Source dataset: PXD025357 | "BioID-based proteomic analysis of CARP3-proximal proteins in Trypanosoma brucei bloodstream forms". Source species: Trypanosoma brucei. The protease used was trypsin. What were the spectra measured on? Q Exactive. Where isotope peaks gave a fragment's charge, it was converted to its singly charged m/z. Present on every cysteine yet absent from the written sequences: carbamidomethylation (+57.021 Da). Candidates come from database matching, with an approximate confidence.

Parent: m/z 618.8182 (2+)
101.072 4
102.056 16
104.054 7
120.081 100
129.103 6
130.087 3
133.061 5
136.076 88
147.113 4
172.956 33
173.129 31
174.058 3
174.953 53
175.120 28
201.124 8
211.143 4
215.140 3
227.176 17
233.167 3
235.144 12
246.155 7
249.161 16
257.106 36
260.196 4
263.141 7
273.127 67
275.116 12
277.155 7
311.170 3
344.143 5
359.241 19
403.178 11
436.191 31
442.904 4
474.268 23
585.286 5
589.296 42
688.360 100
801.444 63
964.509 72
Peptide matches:
- [+42.0106]-MVYLVDDLAR 99%
PTMs: acetylation on the N-terminus; Elemental formula: C55H89N13O17S; Theoretical neutral mass: 1235.6220 Da; Matched intensity: 62%; Taxon: Trypanosoma brucei; Observed mass: 1235.622 Da; Order taken from the database: none
Annotation: imm. M 104.05; imm. Y 136.08; b1 174.06; y1 175.12; VY-CO internal 235.14; y2 246.16; YL-CO internal 249.16; VY internal 263.14; b2 273.13; YL internal 277.16; DDL internal 344.14; y3 359.24; b3 436.19; y4 474.27; y5 589.30; y6 688.36; y7 801.44; y8 964.51